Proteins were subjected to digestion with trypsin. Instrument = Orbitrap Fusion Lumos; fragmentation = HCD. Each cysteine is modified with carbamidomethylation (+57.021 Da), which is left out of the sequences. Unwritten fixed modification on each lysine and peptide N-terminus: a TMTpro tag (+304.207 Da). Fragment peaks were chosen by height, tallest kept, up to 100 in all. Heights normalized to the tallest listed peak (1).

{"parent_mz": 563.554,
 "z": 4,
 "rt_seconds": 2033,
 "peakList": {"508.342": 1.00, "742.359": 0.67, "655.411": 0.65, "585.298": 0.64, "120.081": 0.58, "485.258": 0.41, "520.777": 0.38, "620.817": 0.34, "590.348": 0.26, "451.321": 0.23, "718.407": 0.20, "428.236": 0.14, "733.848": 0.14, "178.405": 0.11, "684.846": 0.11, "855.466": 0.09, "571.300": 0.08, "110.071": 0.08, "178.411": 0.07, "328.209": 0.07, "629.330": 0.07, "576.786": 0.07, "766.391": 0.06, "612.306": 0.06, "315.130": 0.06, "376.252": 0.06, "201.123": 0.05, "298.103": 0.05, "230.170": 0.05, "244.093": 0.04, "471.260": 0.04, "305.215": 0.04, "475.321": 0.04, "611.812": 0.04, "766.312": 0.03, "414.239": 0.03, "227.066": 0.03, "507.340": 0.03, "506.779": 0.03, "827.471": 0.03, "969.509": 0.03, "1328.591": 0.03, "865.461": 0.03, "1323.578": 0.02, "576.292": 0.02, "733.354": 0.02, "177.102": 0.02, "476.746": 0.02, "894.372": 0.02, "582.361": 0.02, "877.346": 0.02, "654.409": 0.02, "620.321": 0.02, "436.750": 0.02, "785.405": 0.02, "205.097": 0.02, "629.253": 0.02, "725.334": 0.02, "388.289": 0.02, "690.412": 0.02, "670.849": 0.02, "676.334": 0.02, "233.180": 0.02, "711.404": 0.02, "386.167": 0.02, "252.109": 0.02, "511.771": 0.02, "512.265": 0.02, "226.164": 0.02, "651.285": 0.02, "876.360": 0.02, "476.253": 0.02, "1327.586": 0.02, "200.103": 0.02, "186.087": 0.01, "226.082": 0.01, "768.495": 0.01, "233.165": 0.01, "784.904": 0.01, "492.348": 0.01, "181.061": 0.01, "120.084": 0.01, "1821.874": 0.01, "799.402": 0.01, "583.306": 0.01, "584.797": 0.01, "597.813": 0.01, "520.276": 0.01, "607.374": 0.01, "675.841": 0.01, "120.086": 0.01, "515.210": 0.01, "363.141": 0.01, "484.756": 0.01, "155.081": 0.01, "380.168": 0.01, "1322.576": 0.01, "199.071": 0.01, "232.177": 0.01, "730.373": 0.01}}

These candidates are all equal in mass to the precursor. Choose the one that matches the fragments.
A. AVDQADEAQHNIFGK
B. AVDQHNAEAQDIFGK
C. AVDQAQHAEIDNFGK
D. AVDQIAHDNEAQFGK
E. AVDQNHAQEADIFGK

Answer: B

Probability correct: 99%
Annotated peaks: 110.071 (immonium H), 120.081 (immonium F), 177.102 (int FG-CO), 186.087 (int NA), 200.103 (int AQ), 205.097 (int FG), 226.164 (y_1++), 244.093 (int DQ), 252.109 (int HN), 305.215 (tag ion), 315.130 (int NAE), 328.209 (y_3++), 376.252 (b_1), 380.168 (int QHN), 386.167 (int NAEA), 428.236 (b_5++), 451.321 (y_1), 475.321 (b_2), 476.253 (b_6-H2O++), 476.746 (b_6-NH3++), 485.258 (b_6++), 508.342 (y_2), 511.771 (b_7-H2O++), 512.265 (b_7-NH3++), 520.777 (b_7++), 576.292 (b_8-H2O++), 576.786 (b_8-NH3++), 585.298 (b_8++), 590.348 (b_3), 611.812 (b_9-H2O++), 612.306 (b_9-NH3++), 620.817 (b_9++), 655.411 (y_3), 675.841 (b_10-H2O++), 676.334 (b_10-NH3++), 684.846 (b_10++), 690.412 (a_4), 718.407 (b_4), 733.354 (b_11-H2O++), 733.848 (b_11-NH3++), 742.359 (b_11++), 768.495 (y_4), 827.471 (a_5), 855.466 (b_5), 969.509 (b_6)